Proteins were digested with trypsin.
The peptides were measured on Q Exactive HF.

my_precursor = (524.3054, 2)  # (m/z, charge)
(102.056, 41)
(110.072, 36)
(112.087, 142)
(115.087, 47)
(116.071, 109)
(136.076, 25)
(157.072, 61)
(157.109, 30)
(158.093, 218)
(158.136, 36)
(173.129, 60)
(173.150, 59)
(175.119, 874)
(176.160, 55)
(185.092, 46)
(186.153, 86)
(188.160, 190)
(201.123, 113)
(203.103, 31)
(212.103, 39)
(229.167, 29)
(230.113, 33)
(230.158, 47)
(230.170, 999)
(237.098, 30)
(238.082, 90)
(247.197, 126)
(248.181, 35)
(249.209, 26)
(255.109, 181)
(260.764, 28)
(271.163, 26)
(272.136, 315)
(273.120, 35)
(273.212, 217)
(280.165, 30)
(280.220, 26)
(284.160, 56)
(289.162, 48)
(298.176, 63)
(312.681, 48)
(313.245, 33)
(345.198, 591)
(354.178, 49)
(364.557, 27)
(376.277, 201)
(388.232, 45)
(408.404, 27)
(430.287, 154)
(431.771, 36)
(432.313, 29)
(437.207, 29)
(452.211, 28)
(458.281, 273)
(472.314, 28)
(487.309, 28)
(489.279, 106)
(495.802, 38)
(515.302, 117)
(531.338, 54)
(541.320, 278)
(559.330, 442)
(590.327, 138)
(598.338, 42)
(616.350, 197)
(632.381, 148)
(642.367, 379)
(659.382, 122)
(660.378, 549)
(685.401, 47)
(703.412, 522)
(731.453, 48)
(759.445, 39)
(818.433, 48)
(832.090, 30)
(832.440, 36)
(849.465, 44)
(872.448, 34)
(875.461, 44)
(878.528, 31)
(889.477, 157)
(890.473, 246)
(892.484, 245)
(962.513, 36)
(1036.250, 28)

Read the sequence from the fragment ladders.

The 2+ precursor at m/z 524.3054 corresponds to a neutral mass of 1046.596 Da.

Beginning at water plus a proton (19.018), read the y ions from the C-terminus:
y1 175.119: +156.101 = R
y2 289.162: +114.043 = N
y3 388.232: +99.070 = V
y4 489.279: +101.047 = T
y5 590.327: +101.048 = T
y6 703.412: +113.085 = L/I
Spacing between the final y ion and MH+: 344.19 = D with the terminal +229.16

From a start of one proton (1.007), the b ions read from the N-terminal end:
b1 345.198: +344.191 = D with the terminal +229.16
b2 458.281: +113.083 = L/I
b3 559.330: +101.049 = T
b4 660.378: +101.048 = T
b5 759.445: +99.067 = V
From the end of the b ladder to the whole peptide (MH+, less water): 270.15 = a gap that may be N + R (this step gives no order)

The sequence assigned to this spectrum is (tmt)-DLTTVNR, and its computed mass is 1046.592 Da. Note that the steps do not separate L from I.

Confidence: firm, 99%
Identified fragments:
  112.087 imm R-NH3
  157.109 y1-H2O
  158.093 y1-NH3
  173.129 int. TV-CO
  175.119 y1
  185.092 int. TT-H2O
  201.123 int. TV
  203.103 int. TT
  230.170 cleaved tag
  272.136 y2-NH3
  289.162 y2
  345.198 b1
  388.232 y3
  430.287 a2
  458.281 b2
  489.279 y4
  515.302 precursor-H2O^2+
  531.338 a3
  541.320 b3-H2O
  559.330 b3
  590.327 y5
  632.381 a4
  642.367 b4-H2O
  660.378 b4
  685.401 y6-H2O
  703.412 y6
  731.453 a5
  759.445 b5